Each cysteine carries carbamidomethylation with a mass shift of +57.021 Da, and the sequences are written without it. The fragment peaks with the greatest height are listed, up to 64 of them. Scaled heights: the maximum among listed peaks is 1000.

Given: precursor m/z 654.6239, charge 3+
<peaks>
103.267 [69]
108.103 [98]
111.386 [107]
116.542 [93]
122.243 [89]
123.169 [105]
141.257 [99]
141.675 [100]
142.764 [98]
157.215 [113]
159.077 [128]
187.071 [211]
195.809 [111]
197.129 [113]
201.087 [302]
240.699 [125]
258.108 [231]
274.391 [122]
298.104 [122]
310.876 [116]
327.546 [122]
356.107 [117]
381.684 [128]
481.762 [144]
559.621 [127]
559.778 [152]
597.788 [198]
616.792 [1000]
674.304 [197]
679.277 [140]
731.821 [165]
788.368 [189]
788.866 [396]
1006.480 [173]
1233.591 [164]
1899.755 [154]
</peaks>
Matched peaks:
  1006.48 y9
  616.79 y11^2
  674.30 y12^2
  731.82 y13^2
  788.37 y14^2
  187.07 b2
  258.11 b3
  159.08 a2
Top hit: ADAELDDPESEDVERGSK
Certainty: fairly confident, 90%
Calculated mass: 1960.8498 Da; Bonds covered: 7 of 17; Measured neutral mass: 1960.850 Da; Order not shown by the fragments: A1-D2, P8-E9, S10-K18

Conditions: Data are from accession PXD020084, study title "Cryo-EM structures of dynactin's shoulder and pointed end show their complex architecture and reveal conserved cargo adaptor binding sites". Taxon: Homo sapiens. Purified dynactin crosslinked with BS3, acetone precipitated, reduced, alkylated, Lys-C/trypsin digested; crosslinks enriched by SCX or peptide SEC fractionation; nanoLC on 50 cm EASY-Spray column, Orbitrap Fusion Lumos data-dependent acquisition. The sample: run type: fraction series; material: purified dynactin complex from brain; treatment: BS3 crosslinking; dose: 1.5 mM BS3; time: 2 hours crosslinking at 4 °C; extract: strong cation exchange crosslink enrichment; fraction: SCX fractions 16-17. Protease for the digest: trypsin. Acquisition instrument: Orbitrap Fusion Lumos.